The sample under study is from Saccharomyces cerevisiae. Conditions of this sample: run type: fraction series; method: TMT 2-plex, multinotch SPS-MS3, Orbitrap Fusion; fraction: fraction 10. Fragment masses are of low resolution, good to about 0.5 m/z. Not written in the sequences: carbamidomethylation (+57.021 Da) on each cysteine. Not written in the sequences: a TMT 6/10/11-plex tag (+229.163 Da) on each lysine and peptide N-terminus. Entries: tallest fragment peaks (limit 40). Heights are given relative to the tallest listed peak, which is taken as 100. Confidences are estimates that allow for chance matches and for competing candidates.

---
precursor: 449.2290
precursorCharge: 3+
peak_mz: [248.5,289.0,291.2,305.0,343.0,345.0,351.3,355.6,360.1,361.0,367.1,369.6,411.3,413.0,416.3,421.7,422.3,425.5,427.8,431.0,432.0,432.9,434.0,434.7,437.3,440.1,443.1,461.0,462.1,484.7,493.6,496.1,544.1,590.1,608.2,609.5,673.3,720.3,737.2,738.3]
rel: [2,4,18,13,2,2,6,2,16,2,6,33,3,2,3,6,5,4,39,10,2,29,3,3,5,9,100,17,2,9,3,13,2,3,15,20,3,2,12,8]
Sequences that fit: {"HEIEM[Oxidation]TANR": "99%"}
PTMs: oxidation on M5 | Formula: C52[13C]4H93N16[15N]O19S | Calculated mass: 1344.6659 Da | Share of listed intensity explained: 35% | From protein: mRNA cap guanine-N(7) methyltransferase (ABD1, P32783) | Location: 106-114 | Neutral mass: 1344.665 Da | Order taken from the database: N8-R9
Assignments: y2 = 289.0, b3^2+ or y5^2+ = 305.0, y3-17 = 343.0, y3 = 360.1, y3 isotope = 361.0, b1 = 367.1, b4^2+ or y6^2+ = 369.6, y7^2+ = 425.5, y4 = 461.0, y4 isotope = 462.1, b6-18^2+ = 484.7, b6^2+ = 493.6, b2 = 496.1, y5-18 = 590.1, y5 = 608.2, y6 = 737.2